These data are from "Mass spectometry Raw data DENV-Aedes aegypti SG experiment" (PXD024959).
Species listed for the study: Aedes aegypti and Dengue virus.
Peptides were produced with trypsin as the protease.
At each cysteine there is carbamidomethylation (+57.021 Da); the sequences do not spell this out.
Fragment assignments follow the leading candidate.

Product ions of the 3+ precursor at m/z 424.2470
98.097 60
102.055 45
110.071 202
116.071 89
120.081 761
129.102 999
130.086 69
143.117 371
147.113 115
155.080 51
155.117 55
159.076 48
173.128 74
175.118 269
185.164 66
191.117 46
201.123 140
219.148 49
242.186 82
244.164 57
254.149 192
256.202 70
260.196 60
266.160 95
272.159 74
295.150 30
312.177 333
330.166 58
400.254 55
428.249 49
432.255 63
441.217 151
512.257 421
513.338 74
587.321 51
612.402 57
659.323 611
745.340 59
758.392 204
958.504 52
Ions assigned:
- 102.055: immonium E
- 110.071: immonium H
- 120.081: immonium F
- 159.076: int. AS
- 173.128: int. SL-CO
- 175.118: y1
- 201.123: int. SL
- 242.186: b2
- 254.149: int. ASL-H2O
- 272.159: int. ASL
- 295.150: y2-NH3
- 312.177: y2
- 330.166: y5 2+
- 400.254: b4
- 441.217: y3
- 512.257: y4
- 513.338: b5
- 612.402: b6
- 659.323: y5
- 758.392: y6
- 958.504: y8
Suggested sequence: LKASLVFAEHR
Posterior probability: 0.98
Modified residues: none
Chemical formula: C58H95N17O15
Calculated monoisotopic mass: 1269.7194 Da
Explained intensity: 61%
Bonds covered: 9 of 10
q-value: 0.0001
From protein: Lysosomal Pro-X carboxypeptidase (5579822, Q179R9)
Position in protein: 95-105